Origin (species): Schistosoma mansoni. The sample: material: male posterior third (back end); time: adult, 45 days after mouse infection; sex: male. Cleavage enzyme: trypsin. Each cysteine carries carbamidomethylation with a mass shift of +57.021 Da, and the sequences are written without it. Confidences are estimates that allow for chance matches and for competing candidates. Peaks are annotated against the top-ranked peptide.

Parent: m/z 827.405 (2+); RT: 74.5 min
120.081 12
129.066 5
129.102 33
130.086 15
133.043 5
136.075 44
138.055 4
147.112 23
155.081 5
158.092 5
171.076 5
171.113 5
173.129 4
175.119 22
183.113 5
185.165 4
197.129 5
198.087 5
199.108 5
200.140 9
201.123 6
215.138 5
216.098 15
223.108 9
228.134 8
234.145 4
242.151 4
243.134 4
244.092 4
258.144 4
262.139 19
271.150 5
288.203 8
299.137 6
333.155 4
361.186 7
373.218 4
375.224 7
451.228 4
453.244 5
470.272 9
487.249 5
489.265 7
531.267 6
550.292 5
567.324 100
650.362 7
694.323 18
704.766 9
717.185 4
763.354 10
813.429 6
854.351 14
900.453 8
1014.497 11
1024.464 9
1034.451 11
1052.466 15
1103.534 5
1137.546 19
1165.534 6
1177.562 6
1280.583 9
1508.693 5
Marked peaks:
147.11: y1 +K
262.14: y2 +D
375.22: y3 +L
489.27: y4 +N
271.15: b2 +RN
531.27: b4 +PY
694.32: b5 +Y
854.35: b6 +C
1052.47: b8 +PT
1165.53: b9 +I
129.10: y1-18
130.09: y1-17
1034.45: b8-18
1024.46: a8
1137.55: a9
133.04: C(cam) immonium
136.08: Y immonium
Rank 1: RNPYYCPTINLDK
Certainty: near certain, 99%
Other possibilities: none in contention
PTMs: only the fixed ones; Molecular formula: C73H112N20O22S; Calculated mass: 1652.7981 Da; Backbone bonds with an ion: 9 of 12; Measured neutral mass: 1652.795 Da; Residues the ladder does not order: R1-N2, P3-Y4, P7-T8